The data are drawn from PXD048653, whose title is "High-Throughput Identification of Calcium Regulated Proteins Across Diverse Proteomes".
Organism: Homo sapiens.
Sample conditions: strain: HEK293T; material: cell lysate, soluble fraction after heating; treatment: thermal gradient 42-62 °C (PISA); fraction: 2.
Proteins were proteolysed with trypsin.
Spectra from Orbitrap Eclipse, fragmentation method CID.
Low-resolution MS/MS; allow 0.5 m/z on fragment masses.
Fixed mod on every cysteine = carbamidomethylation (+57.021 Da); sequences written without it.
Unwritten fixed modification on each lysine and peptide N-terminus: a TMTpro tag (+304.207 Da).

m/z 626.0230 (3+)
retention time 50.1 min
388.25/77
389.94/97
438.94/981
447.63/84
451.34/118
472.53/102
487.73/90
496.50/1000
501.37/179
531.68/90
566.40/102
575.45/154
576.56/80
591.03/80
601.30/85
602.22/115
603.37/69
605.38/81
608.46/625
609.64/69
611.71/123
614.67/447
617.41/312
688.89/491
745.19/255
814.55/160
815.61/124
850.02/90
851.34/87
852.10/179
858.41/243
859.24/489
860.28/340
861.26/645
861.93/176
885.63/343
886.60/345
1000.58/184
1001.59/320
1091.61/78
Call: RQATDDASLLIVNR
Match probability: 99%
Modified residues: only the fixed ones
Molecular formula: C73[13C]7H139N23[15N]2O26
Calculated mass: 1875.0499 Da
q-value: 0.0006
Protein match: E3 ubiquitin-protein ligase BRE1A (RNF20, Q5VTR2)
Taxon: Homo sapiens
Precursor neutral mass: 1875.047 Da
Identified fragments: 388.25 is y3 | 438.94 is b5(2+) | 496.50 is b6(2+) | 501.37 is y4 | 531.68 is b7(2+) | 566.40 is b8-H2O(2+) | 575.45 is b8(2+) | 745.19 is b11(2+) | 814.55 is y7 | 851.34 is b13(2+) | 885.63 is y8 | 1000.58 is y9